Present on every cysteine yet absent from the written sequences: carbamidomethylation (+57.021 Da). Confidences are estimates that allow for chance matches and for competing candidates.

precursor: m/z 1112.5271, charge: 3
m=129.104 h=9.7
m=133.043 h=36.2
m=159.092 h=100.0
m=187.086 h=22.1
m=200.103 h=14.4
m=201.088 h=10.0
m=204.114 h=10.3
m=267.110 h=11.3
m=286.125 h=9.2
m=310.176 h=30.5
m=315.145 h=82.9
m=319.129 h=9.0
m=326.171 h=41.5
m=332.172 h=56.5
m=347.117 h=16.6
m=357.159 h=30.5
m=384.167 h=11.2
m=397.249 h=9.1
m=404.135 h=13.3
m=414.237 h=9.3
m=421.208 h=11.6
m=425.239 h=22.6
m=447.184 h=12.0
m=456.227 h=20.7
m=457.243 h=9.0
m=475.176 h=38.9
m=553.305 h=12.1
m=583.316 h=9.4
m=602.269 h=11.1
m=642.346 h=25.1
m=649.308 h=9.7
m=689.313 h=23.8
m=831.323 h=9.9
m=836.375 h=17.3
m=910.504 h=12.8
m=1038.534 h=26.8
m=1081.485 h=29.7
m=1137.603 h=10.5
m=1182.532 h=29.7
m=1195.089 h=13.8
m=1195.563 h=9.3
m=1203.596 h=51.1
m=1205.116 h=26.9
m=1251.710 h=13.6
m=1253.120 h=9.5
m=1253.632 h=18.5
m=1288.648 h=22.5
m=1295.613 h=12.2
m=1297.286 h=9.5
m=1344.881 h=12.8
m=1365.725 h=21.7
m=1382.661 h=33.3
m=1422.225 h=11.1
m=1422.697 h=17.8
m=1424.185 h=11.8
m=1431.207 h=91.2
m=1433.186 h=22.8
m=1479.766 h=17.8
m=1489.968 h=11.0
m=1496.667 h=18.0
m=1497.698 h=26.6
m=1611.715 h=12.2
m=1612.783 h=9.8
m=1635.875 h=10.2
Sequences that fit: {"AGWCPGMAVPTRIDVLNN[Deamidated]SLTGSTFSYEYK": "45%", "AGWCPGMAVPTRIDVLN[Deamidated]NSLTGSTFSYEYK": "40%"}
Too few site-determining ions to place the modification firmly.
Precursor neutral mass: 3334.559 Da
Annotation for the leading candidate: 310.18: y2+ +YK | 689.31: y5+ +SYE | 836.38: y6+ +F | 1081.49: y9+ +GST | 1182.53: y10+ +T | 1295.61: y11+ +L | 1611.72: y14+ +NN[Deamidated]S | 1203.60: y21++ | 1253.12: y22++ +V | 1288.65: y23++ +A | 1431.21: y26++ +PGM | 315.15: b3+ +AGW | 475.18: b4+ +C | 831.32: b8+ | 129.10: y1-H2O+ | 421.21: y3-H2O+ | 1195.09: y21-NH3++ | 1422.70: y26-NH3++ | 447.18: a4+ | 347.12: int. WC | 357.16: int. PGMA | 456.23: int. PGMAV | 583.32: int. PTRID | 133.04: immonium C(cam) | 159.09: immonium W | 1253.63: y22++ isotope

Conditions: Proteolysis: trypsin. Instrument of acquisition: LTQ Orbitrap Velos.